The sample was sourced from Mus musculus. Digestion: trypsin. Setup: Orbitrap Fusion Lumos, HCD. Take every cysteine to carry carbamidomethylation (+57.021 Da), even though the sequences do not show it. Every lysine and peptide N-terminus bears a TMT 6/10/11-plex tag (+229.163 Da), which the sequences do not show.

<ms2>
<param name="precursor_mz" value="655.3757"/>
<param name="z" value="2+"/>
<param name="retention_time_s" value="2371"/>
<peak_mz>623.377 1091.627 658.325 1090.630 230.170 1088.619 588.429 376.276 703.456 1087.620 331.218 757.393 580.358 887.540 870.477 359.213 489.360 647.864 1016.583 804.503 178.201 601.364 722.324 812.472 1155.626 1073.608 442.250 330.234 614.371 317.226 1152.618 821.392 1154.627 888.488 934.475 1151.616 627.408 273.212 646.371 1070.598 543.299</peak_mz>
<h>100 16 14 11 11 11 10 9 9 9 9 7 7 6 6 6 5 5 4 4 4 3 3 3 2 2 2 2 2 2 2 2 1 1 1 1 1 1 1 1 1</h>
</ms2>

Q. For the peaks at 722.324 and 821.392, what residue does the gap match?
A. Gap of 99.068 observed, consistent with residue mass 99.068 for valine (V).

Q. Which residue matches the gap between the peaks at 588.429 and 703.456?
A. It works out to 115.027, which fits aspartate (D) (residue mass 115.027).

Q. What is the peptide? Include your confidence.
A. EM[Oxidation]TDVLK (99%)

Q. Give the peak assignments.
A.
230.17  whole tag
331.22  a(1)
359.21  b(1)
376.28  y(1)
442.25  b(2)-64
489.36  y(2)
543.30  b(3)-64
588.43  y(3)
623.38  precursor-64^2
646.37  precursor-18^2
658.33  b(4)-64
703.46  y(4)
722.32  b(4)
757.39  b(5)-64
804.50  y(5)
821.39  b(5)
870.48  b(6)-64
887.54  y(6)-64
934.48  b(6)

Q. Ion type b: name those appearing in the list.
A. b1, b4, b5 and b6.

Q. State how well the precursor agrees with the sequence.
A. Theoretical m/z = 655.3755, thus error = +0.3 ppm.

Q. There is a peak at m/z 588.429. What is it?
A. What appears at m/z 588.429 is y(3), namely the last 3 residues (VLK), charge 1+.

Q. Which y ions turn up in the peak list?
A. y1, y2, y3, y4 and y5.